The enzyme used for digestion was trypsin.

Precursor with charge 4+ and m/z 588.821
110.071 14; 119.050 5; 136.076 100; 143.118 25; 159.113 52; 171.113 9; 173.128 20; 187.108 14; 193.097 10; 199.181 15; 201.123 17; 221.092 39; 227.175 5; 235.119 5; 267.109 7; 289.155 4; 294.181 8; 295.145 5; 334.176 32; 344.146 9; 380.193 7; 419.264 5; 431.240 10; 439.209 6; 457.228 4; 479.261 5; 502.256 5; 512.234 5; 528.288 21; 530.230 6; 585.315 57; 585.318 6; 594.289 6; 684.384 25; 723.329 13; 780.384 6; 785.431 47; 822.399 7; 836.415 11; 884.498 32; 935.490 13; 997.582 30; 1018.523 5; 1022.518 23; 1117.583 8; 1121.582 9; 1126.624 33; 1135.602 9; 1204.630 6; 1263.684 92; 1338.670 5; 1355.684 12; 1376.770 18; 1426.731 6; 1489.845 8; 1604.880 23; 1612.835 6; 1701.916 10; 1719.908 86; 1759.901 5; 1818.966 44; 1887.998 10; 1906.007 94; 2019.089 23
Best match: YGILSVDDLIHEIVTVGPHFK
Confidence: confident
Alternative assignments: none
Molecular formula: C110H170N26O31 | Calculated monoisotopic mass: 2351.2525 Da | Share of listed intensity explained: 85% | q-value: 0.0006 | Measured neutral mass: 2351.255 Da
Matched peaks:
- y2, 294.181
- y3, 431.240
- y4, 528.288
- y5, 585.315
- y6, 684.384
- y7, 785.431
- y8, 884.498
- y9, 997.582
- y10, 1126.624
- y11, 1263.684
- y12, 1376.770
- y13, 1489.845
- y14, 1604.880
- y15, 1719.908
- y16, 1818.966
- y17, 1906.007
- y18, 2019.089
- b2, 221.092
- b3, 334.176
- b12, 1355.684
- y17-H2O, 1887.998
- a2, 193.097
- int. GI-CO, 143.118
- int. SV-CO, 159.113
- int. GI, 171.113
- int. LS-CO, 173.128
- int. SV, 187.108
- int. IL-CO, 199.181
- int. LS, 201.123
- int. IL, 227.175
- int. PH, 235.119
- int. HE, 267.109
- int. DDL, 344.146
- int. IHE, 380.193
- int. GPHF, 439.209
- int. DDLI, 457.228
- int. DLIH, 479.261
- Imm-H, 110.071
- Imm-Y, 136.076